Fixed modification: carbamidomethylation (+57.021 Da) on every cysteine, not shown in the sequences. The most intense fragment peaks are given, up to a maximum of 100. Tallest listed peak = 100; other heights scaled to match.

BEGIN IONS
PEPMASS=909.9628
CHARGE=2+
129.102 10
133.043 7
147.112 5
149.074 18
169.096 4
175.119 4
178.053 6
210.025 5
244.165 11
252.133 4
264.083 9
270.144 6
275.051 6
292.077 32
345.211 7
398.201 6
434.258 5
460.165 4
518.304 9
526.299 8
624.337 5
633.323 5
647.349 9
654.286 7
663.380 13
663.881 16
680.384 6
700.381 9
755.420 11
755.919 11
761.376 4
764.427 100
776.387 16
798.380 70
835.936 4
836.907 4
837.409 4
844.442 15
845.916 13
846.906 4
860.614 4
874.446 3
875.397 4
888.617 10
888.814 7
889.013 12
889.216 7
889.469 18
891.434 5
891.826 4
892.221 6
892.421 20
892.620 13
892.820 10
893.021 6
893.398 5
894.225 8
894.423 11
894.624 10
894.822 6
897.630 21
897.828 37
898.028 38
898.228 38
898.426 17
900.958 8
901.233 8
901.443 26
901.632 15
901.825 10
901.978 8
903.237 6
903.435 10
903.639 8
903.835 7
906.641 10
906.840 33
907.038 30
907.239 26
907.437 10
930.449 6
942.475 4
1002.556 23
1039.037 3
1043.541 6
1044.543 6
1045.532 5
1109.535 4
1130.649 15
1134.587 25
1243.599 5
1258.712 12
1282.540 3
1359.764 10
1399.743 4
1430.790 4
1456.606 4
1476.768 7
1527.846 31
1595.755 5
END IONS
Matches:
1. MCPATQKLIEESQRK (almost certain)
Mods: only the fixed ones | Formula: C75H131N23O25S2 | Mass error: -1.0 ppm | Matched intensity: 37% | Protein's organism: Mus musculus
Peak labels:
y1-H2O	129.102
immonium C(cam)	133.043
y1	147.112
PAT-H2O internal	252.133
a2	264.083
PAT internal	270.144
b2	292.077
PATQ internal	398.201
b4	460.165
y4	518.304
PATQK internal	526.299
y5	647.349
y11++	680.384
y13-H2O++	755.420
y13-NH3++	755.919
y13++	764.427
y6	776.387
y14-NH3++	835.936
b14++	836.907
b14++ M+1	837.409
y14++	844.442
y7	889.469
precursor-H2O++	900.958
precursor-NH3++	901.443
b8	930.449
y8	1002.556
b9	1043.541
b9 M+1	1044.543
b9 M+2	1045.532
y9	1130.649
y10	1258.712
y11	1359.764
y12	1430.790
y13	1527.846

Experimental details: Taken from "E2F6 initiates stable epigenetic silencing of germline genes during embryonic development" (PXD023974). Organism(s): Mus musculus. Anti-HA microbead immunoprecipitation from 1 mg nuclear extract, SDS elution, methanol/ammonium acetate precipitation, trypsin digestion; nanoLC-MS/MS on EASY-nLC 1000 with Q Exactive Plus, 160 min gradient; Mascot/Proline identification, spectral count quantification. Spectra from Q Exactive Plus.